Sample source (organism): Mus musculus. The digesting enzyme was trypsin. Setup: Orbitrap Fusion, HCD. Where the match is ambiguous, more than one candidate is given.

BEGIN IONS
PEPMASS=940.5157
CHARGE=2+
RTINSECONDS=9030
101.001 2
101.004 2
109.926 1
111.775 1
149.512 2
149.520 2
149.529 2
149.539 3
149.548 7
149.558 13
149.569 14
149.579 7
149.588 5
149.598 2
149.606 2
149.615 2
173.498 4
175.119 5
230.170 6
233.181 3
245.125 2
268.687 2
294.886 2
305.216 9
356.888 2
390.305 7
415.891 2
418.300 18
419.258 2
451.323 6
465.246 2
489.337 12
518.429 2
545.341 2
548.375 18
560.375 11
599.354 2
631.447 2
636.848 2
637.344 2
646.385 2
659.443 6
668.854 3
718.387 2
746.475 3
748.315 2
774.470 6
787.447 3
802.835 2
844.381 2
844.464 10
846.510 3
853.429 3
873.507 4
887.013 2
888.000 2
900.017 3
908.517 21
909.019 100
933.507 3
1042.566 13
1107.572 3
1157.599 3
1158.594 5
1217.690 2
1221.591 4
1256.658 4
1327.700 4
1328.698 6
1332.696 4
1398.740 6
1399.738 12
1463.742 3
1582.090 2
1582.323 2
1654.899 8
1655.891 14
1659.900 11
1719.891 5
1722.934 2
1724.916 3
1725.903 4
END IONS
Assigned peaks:
- y_1, 175.119
- y_5, 545.341
- y_7, 787.447
- y_11, 1221.591
- b_1, 418.300
- b_2, 489.337
- b_3, 560.375
- b_4, 659.443
- b_5, 774.470
- y_2-17, 245.125
- y_10-64, 1042.566
- y_11-64, 1157.599
- y_12-64, 1256.658
- y_13-64, 1327.700
- y_14-64, 1398.740
- a_1, 390.305
- a_4, 631.447
- a_5, 746.475
- precursor-64^2, 908.517
- tag ion, 305.216
Candidate: [TMTpro]-LAAVDATM[Oxidation]NQVLASR (high)
Modified residues: a TMTpro tag on the N-terminus and oxidation on M8; Intensity explained: 28%; Backbone bonds with an ion: 8 of 14; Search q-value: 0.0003; Organism: Mus musculus; Observed mass: 1879.017 Da; Order taken from the database: A6-M8, N9-Q10, V11-S14